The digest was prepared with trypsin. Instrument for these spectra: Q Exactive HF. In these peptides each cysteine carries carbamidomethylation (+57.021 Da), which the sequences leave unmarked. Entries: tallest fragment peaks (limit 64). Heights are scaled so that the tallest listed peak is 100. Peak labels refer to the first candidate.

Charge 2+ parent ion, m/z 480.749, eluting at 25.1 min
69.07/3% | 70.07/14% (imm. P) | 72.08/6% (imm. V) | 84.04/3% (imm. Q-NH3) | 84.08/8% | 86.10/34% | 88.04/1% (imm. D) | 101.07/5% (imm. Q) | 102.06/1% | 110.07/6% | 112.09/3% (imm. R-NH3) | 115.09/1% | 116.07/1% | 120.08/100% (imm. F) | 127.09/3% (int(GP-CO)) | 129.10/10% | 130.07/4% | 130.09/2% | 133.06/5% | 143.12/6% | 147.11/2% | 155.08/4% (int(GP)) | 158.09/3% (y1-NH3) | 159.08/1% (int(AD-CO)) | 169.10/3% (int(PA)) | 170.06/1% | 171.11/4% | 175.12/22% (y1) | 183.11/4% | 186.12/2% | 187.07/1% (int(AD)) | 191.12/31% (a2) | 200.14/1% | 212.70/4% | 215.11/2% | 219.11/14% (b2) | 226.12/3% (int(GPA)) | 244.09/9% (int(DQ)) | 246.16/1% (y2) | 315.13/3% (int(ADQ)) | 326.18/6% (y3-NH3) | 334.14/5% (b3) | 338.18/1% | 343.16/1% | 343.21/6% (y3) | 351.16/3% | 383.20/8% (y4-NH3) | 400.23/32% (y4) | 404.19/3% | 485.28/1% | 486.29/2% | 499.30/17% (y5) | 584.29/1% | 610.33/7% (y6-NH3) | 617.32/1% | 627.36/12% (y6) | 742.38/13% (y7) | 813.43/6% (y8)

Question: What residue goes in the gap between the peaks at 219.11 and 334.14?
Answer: A difference of 115.03 is observed; it matches aspartate (D), residue mass 115.03.

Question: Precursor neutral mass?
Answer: Taking the proton mass 1.00728 off the m/z and then multiplying by 2 gives 959.483 Da.

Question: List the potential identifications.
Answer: FADQVGPAR
Estimated confidence: 99%

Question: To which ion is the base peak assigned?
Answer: m/z 120.08 is labelled imm. F, which refers to the immonium ion of phenylalanine.